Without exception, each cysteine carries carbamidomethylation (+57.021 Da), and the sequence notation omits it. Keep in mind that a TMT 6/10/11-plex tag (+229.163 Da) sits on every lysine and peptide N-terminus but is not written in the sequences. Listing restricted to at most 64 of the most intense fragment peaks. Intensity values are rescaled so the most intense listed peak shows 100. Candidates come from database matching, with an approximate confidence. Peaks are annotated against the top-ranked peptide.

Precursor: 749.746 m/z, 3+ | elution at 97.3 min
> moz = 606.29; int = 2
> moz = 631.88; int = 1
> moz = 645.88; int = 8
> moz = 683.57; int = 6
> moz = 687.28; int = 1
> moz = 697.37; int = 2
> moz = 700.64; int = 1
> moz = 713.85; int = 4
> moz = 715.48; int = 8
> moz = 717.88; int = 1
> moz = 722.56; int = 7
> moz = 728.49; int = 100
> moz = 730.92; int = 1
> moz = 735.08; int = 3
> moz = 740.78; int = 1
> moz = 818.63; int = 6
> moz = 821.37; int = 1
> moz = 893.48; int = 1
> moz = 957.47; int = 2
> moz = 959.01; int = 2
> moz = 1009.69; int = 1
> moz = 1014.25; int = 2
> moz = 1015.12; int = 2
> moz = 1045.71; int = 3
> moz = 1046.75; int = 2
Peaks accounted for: 645.88 (b7++), 715.48 (y10++), 818.63 (b5+), 957.47 (y8+)
Proposed peptides:
1) TFQPDKDM[+15.9949]LPNLTPR (fairly high)
Modified residues: oxidation on M8
Theoretical neutral mass: 2246.2135 Da
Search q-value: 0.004
Organism: Paratrimastix pyriformis
Neutral mass: 2246.216 Da

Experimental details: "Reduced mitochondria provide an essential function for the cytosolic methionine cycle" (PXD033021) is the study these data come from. The analysed material came from Paratrimastix pyriformis. The sample: material: cells; tmt channels: differential centrifugation subcellular fractions (LOPIT). The proteins were cleaved with trypsin. Peptides were fragmented with CID and the spectra were recorded on Orbitrap Fusion. Fragment m/z values are accurate only to about 0.5.